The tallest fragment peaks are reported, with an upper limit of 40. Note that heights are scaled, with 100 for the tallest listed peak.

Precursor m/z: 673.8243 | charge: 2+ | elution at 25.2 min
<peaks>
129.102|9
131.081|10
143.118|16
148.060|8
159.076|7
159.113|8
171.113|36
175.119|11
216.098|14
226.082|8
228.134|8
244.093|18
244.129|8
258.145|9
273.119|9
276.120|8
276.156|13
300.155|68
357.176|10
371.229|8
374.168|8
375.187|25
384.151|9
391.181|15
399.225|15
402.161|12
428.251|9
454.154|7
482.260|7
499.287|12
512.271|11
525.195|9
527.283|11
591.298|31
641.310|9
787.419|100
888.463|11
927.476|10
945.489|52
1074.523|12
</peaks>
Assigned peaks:
* 276.156 = y2
* 391.181 = y3
* 591.298 = y5
* 787.419 = y7
* 888.463 = y8
* 945.489 = y9
* 1074.523 = y10
* 159.076 = b2
* 273.119 = b3
* 402.161 = b4
* 129.102 = y1-H2O
* 258.145 = y2-H2O
* 927.476 = y9-H2O
* 384.151 = b4-H2O
* 131.081 = a2
* 374.168 = a4
* 216.098 = int. NE-CO
* 226.082 = int. NE-H2O
* 244.093 = int. NE
* 512.271 = int. PVSLD
* 641.310 = int. PVSLDE
Candidates:
1. ASNEGTPVSLDEK, probability 0.99
Formula: C55H91N15O24
Precursor error: -1.6 ppm
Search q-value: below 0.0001
Protein: Septum site-determining protein MinD (Pden_4712, A1BB79)
Taxon: Paracoccus denitrificans
Observed mass: 1345.634 Da
Order not fixed by the main ion series: A1-S2, P7-V8, S9-L10, E12-K13

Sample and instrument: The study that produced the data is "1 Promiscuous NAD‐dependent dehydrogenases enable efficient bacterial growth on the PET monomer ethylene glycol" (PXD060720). The specimen is from Paracoccus denitrificans SD1. Conditions of this sample: material: cells. The peptides come from proteins digested with trypsin. Peptides were fragmented with HCD and the spectra were recorded on Orbitrap Exploris 480.